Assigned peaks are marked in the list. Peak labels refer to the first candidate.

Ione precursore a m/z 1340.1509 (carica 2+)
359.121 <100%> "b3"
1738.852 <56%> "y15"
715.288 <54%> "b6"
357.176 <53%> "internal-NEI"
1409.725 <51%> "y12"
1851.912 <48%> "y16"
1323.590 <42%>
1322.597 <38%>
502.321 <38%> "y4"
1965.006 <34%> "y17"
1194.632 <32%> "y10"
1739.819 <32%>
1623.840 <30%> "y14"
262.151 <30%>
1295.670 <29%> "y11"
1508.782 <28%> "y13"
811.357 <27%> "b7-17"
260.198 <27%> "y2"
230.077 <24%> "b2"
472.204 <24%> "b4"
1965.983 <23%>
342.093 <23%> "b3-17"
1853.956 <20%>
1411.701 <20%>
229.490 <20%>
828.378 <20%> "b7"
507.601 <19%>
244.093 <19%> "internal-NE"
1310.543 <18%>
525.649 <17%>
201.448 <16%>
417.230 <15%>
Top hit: DNEINELLDDVNTSTFEDIEIIK (0.99)
PTMs: none; Mass error: +2.3 ppm; Explained intensity: 70%; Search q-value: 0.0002; Order taken from the database: D1-N2, N5-E6, S14-I19, E20-I21, I22-K23

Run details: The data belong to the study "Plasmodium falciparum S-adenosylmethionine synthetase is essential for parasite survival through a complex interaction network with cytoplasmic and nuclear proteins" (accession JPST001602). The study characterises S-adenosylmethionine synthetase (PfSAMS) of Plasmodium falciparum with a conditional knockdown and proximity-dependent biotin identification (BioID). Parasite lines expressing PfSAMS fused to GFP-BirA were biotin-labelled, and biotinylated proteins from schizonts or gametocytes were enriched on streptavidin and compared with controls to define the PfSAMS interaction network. Sample details: organism: Plasmodium falciparum; strain: NF54; extract: streptavidin pull-down of biotinylated proteins; method: nanoLC-MS/MS Orbitrap Exploris 480 DDA positive mode. Protein cleavage by trypsin. Fragmentation technique: HCD.